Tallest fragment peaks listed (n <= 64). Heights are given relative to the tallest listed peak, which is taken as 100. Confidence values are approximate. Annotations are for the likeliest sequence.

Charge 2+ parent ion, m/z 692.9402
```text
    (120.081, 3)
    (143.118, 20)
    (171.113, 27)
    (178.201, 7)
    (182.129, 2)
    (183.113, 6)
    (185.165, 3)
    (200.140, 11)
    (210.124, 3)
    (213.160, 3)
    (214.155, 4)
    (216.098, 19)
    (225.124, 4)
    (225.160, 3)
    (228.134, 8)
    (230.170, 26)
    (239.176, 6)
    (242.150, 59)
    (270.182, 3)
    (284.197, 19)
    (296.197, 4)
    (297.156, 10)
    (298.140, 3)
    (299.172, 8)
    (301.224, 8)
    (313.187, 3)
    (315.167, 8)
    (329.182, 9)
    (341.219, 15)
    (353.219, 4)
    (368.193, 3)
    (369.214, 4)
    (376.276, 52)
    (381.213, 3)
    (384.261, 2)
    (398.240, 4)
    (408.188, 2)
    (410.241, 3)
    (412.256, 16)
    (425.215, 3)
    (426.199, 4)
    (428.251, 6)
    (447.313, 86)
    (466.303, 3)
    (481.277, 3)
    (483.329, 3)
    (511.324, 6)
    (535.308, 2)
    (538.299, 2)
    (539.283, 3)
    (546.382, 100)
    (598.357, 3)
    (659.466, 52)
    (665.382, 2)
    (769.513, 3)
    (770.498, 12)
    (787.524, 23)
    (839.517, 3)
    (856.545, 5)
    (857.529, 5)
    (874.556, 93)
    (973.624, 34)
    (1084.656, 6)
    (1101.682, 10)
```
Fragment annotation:
y1	376.276
y2	447.313
y3	546.382
y4	659.466
y5	787.524
y6	874.556
y7	973.624
y8	1101.682
b2	171.113
b3	284.197
b4	412.256
b5	511.324
b6	598.357
y5-NH3	770.498
y6-H2O	856.545
y6-NH3	857.529
y8-NH3	1084.656
a2	143.118
a4	384.261
a5	483.329
int(VI-CO)	185.165
int(QV-CO)	200.140
int(VI)	213.160
int(IQ-CO)	214.155
int(SQ)	216.098
int(QV)	228.134
int(IQ)	242.150
int(QVS-H2O)	297.156
int(QVS)	315.167
int(SQI)	329.182
int(VIQ)	341.219
int(IQVS)	428.251
tag ion	230.170
Proposed sequence: AVIQVSQIVAK(+229.16) (99%)
Mods: a TMT 6/10/11-plex tag on K11
Chemical formula: C60[13C]4H114N15[15N]O17
Monoisotopic mass: 1383.8652 Da
Cleavages seen: 9 of 10
Protein: L-xylulose reductase (Dcxr, Q91X52)
Location: 110-120
Species: Mus musculus
Neutral mass: 1383.866 Da
Stretches of unproven order: A1-V2

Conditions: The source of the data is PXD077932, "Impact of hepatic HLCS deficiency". Sampled organism(s): Mus musculus. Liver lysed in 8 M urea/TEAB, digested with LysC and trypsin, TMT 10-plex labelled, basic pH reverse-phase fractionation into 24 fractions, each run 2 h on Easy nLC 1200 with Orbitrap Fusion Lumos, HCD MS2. Sample conditions: run type: fraction series; material: liver; genotype: Hlcs floxed; time: 24 h fasted; tmt mix: eGFP-injected control and iCre-injected Hlcs liver knockout; fraction: 5. The proteins underwent trypsin digestion. Tandem mass spectra were obtained on Orbitrap Fusion Lumos by means of HCD fragmentation.